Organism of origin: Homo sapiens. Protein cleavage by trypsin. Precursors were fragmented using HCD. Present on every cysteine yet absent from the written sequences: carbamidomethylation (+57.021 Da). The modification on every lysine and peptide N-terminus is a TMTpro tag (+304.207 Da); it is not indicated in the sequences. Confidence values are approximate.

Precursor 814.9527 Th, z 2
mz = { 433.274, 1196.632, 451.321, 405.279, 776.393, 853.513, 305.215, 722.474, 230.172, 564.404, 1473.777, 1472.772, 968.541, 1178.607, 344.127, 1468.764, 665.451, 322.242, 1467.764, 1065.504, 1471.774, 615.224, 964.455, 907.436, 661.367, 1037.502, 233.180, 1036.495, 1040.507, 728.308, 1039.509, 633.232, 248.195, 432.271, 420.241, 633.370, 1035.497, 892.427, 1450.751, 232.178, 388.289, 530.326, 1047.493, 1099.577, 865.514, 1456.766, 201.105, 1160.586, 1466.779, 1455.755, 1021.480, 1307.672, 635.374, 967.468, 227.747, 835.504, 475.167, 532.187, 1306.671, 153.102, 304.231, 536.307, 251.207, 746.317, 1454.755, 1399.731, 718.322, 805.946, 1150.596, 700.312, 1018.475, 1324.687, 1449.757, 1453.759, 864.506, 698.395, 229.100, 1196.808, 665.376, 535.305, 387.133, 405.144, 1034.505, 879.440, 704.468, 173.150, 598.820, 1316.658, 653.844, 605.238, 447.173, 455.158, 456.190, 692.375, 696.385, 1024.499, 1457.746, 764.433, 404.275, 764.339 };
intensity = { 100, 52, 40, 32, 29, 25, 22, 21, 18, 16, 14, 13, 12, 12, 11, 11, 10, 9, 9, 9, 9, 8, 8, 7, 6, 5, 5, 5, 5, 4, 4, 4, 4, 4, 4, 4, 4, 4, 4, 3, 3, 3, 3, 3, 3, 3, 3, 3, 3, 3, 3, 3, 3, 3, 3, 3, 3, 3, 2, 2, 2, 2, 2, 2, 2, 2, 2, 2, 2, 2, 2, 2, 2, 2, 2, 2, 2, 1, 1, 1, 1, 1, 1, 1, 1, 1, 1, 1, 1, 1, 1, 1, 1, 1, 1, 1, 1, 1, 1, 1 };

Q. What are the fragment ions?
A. 451.321 (y1 +K), 564.404 (y2 +I), 665.451 (y3 +T), 722.474 (y4 +G), 853.513 (y5 +M), 968.541 (y6 +D), 1099.577 (y7 +M), 1196.632 (y8 +P), 598.820 (y8^2), 433.274 (b1 +Q), 530.326 (b2 +P), 661.367 (b3 +M), 776.393 (b4 +D), 907.436 (b5 +M), 964.455 (b6 +G), 1065.504 (b7 +T), 704.468 (y4-18), 835.504 (y5-18), 1047.493 (b7-18), 1160.586 (b8-18), 405.279 (a1), 633.370 (a3), 879.440 (a5), 1037.502 (a7), 805.946 (p-18^2), 201.105 (internal PM-28), 229.100 (internal PM), 344.127 (internal PMD), 405.144 (internal DMGT), 475.167 (internal PMDM), 532.187 (internal PMDMG), 305.215 (whole tag)

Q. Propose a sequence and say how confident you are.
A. QPMDMGTIK, near certain

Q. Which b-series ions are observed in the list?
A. b1, b2, b3, b4, b5, b6 and b7.